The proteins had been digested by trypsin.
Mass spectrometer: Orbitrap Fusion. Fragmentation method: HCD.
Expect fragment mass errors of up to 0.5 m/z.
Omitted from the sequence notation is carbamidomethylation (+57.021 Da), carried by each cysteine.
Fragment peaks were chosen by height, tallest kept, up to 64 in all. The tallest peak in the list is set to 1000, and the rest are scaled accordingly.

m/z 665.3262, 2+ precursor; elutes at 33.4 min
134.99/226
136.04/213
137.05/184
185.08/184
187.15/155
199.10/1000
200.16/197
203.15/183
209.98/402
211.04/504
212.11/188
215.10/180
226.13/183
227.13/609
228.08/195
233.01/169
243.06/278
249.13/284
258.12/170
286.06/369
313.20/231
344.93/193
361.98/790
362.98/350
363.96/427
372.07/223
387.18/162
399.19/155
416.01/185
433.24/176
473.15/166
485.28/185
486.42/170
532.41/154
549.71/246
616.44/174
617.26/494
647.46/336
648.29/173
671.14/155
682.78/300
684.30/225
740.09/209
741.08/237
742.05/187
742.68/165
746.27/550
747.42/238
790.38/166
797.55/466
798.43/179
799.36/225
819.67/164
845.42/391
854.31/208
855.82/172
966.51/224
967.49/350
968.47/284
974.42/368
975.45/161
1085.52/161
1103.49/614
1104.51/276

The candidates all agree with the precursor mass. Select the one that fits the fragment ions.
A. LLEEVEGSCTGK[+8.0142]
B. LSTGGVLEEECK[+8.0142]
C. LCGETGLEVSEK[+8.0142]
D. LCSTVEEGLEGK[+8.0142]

Option A. b and y ions with a match: 10 for A, 2 for B, 0 for C and 3 for D.

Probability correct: 99%
Ion assignments:
212.11 → y2
313.20 → y3
473.15 → y4
617.26 → y6
746.27 → y7
845.42 → y8
974.42 → y9
1103.49 → y10
227.13 → b2
485.28 → b4
199.10 → a2
747.42 → y7 M+1
975.45 → y9 M+1
1104.51 → y10 M+1